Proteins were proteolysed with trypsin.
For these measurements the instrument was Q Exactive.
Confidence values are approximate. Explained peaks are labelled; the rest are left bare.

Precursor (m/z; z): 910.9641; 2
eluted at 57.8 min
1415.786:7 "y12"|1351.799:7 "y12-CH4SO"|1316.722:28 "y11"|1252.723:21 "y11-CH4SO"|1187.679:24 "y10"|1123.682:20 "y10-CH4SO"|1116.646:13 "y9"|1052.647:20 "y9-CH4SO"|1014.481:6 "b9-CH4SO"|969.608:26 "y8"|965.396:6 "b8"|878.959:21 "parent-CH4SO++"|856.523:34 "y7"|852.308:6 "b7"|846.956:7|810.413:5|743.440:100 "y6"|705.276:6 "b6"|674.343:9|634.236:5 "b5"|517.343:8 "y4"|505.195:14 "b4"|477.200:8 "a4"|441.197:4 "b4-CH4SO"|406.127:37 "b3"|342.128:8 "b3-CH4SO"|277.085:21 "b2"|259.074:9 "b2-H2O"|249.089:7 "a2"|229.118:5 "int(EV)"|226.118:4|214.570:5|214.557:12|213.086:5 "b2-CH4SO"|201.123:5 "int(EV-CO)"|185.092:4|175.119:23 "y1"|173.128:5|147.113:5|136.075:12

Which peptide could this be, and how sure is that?
M[Oxidation]EEVEAM[Oxidation]LLPETLKR
Posterior probability: 99%

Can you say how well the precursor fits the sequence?
Using the theoretical m/z of 910.9603, one obtains an error of +4.2 ppm.